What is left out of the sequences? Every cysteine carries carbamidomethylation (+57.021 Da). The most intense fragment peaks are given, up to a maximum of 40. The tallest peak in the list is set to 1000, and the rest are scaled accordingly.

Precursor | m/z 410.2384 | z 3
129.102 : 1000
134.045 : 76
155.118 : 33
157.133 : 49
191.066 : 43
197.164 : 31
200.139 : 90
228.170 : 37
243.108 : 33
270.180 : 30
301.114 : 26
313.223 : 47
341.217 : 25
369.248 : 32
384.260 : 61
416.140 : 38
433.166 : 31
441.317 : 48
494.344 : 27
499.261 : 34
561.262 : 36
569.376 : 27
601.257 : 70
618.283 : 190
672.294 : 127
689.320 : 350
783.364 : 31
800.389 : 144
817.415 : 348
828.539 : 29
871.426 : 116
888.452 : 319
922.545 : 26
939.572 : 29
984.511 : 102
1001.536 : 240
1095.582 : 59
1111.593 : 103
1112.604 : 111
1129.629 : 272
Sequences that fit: {"VKLAKAGKNQGD": "very strong, 99%"}
Mods: none; Molecular formula: C52H93N17O17; Precursor error: -0.1 ppm; Backbone bonds with an ion: 10 of 11; Protein: Nucleolin (NCL, P19338); Observed mass: 1227.693 Da
Fragment ions:
- 134.045: y1
- 191.066: y2
- 433.166: y4
- 561.262: y5
- 618.283: y6
- 689.320: y7
- 817.415: y8
- 888.452: y9
- 1001.536: y10
- 1129.629: y11
- 228.170: b2
- 301.114: y3-H2O
- 416.140: y4-NH3
- 601.257: y6-NH3
- 672.294: y7-NH3
- 800.389: y8-NH3
- 871.426: y9-NH3
- 984.511: y10-NH3
- 1112.604: y11-NH3
- 200.139: internal AK
- 243.108: internal NQ
- 313.223: internal KLA
- 384.260: internal LAKA
- 441.317: internal KLAK

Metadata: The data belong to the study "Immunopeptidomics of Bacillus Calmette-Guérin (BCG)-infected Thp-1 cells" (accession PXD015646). These are peptides measured without any protease digest. MS instrument: Orbitrap Fusion Lumos.